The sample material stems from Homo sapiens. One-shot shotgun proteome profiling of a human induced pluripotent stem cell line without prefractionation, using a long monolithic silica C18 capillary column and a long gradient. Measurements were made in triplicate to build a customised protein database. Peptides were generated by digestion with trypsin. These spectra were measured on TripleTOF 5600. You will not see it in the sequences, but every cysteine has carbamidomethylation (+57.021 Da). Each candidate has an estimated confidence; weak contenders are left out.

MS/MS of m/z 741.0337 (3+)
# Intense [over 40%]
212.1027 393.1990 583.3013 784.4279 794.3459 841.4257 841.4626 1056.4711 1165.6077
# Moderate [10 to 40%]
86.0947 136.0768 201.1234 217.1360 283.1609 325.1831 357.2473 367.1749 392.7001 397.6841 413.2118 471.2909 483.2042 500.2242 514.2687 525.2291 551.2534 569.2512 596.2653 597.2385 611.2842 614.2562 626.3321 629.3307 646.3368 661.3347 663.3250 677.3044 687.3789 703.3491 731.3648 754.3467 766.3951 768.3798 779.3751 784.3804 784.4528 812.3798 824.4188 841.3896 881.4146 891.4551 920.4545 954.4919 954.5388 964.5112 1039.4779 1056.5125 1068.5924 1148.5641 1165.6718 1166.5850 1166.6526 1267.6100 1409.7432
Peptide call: SPSLDNPTPFPNLGPSENPLK
Posterior probability: 0.90
Runners-up: nothing close
Mods: none
Monoisotopic mass: 2220.1063 Da
Precursor mass error: -12.1 ppm
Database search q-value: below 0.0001
Protein: Interferon regulatory factor 3 (IRF3, Q14653)
Organism: Homo sapiens
Annotation: imm(L/I) 86.0947 | y3+ 357.2473 | y4+ 471.2909 | internal PSENP 525.2291 | y5-NH3+ 583.3013 | b6-H2O+ 596.2653 | internal PFPNLG 626.3321 | y6+ 687.3789 | y7-H2O+ 766.3951 | a8+ 784.3804 | y7+ 784.4279 | b8+ 812.3798 | y8-NH3+ 824.4188 | y8+ 841.4257 | y9+ 954.5388 | b10-NH3+ 1039.4779 | b10+ 1056.5125 | y11+ 1165.6077 | b12+ 1267.6100 | y13+ 1409.7432